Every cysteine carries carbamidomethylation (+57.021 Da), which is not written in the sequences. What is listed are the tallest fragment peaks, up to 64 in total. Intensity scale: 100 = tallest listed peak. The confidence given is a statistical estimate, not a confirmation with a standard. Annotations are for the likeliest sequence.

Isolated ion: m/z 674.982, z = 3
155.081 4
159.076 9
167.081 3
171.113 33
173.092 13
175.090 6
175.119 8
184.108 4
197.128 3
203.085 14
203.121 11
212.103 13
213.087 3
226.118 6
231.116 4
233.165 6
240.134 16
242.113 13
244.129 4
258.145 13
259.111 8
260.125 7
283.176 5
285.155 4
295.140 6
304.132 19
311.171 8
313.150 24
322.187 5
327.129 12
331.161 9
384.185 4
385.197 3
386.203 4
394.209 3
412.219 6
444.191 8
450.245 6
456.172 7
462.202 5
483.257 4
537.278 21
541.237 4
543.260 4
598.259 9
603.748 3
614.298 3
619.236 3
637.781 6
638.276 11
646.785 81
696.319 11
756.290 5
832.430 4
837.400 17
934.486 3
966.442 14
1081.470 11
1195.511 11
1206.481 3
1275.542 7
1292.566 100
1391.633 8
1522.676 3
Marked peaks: 1292.566 (y10), 646.785 (y10++), 171.113 (b2), 537.278 (y4), 304.132 (TAM internal), 837.400 (y6), 240.134 (b3-H2O), 966.442 (y7), 203.085 (AM internal), 242.113 (SAT-H2O internal), 258.145 (b3), 212.103 (PN internal), 173.092 (AT internal), 327.129 (PND internal), 1081.470 (y8), 638.276 (y10-NH3++), 203.121 (MV-CO internal), 696.319 (y11++), 1195.511 (y9), 331.161 (ASAT internal), 598.259 (y9++), 159.076 (AS internal), 311.171 (b4-H2O), 175.119 (y1), 1391.633 (y11), 456.172 (PNDE internal), 1275.542 (y10-NH3), 260.125 (SAT internal), 226.118 (ATA-H2O internal), 637.781 (y10-H2O++), 412.219 (b5-H2O), 450.245 (y3), 175.090 (AM-CO internal), 756.290 (PNDEYH internal), 322.187 (y2), 155.081 (AT-H2O internal), 244.129 (ATA internal), 184.108 (PN-CO internal), 541.237 (y8++), 483.257 (b6-H2O), 231.116 (MV internal), 614.298 (b7-H2O), 1522.676 (y12), 619.236 (PNDEY internal), 197.128 (VP internal)
Match: VASATAMVPNDEYHSQFR, 99%
Modified residues: none | Chemical formula: C87H131N25O29S | Calculated monoisotopic mass: 2021.9265 Da

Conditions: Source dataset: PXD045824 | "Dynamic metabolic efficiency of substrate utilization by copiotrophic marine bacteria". The study covers Alteromonas macleodii and Ruegeria pomeroyi DSS-3. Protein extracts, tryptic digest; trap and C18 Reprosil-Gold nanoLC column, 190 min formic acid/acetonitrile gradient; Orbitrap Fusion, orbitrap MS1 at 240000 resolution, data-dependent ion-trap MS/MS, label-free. Sample details: strain: DSS-3; material: cells; medium: glucose + acetate. Digested with trypsin. The measurements were made on Orbitrap Fusion.